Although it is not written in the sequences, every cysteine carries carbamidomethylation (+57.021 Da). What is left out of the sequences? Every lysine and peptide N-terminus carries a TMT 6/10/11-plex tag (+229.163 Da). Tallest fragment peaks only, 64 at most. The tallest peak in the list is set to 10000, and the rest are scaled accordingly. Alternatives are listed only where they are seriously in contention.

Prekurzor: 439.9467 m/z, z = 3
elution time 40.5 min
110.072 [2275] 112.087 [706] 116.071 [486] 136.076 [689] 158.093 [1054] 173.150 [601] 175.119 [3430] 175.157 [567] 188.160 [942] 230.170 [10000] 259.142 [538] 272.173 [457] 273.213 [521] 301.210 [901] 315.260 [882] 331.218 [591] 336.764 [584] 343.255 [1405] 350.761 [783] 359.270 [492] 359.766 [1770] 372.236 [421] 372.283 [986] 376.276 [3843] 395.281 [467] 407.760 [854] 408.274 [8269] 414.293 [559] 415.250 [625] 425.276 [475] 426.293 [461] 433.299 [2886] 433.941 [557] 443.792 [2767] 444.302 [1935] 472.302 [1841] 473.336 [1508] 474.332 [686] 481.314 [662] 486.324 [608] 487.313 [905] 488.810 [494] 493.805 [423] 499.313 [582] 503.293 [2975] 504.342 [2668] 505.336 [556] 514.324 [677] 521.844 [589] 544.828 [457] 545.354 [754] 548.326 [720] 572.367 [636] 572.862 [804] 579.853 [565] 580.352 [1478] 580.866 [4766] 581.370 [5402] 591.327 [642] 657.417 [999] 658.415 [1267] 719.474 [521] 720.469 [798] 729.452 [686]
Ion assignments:
y1: 175.119
y4: 503.293
b1: 343.255
b2(2+): 350.761
b3(2+): 408.274
b4(2+): 472.302
b5(2+): 521.844
b6(2+): 572.367
y1-NH3: 158.093
y2-NH3: 259.142
a1: 315.260
p-H2O(3+): 433.941
Imm-R-NH3: 112.087
tag ion: 230.170
Putative IDs:
* LKN[Deamidated]QVTR - almost certain
Modified residues: deamidation on N3
Molecular formula: C52[13C]8H106N14[15N]2O16
Share of listed intensity explained: 37%
Cleavages seen: 6 of 6
Protein: C-1-tetrahydrofolate synthase, cytoplasmic (Mthfd1, Q922D8)
Protein positions: 20-26
Species: Mus musculus
Observed mass: 1316.818 Da
Residues the ladder does not order: none

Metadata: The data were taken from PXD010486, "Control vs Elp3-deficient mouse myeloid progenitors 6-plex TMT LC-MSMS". In terms of species, the sample is from Mus musculus. Sample details: material: bone marrow myeloid progenitor cells (Lineage- Sca1- Kit+); genotypes mixed: control (Elp3 floxed) and Elp3-deficient (Elp3 floxed vav-iCre), 3 each. Cleavage enzyme: trypsin. Instrument: Q Exactive.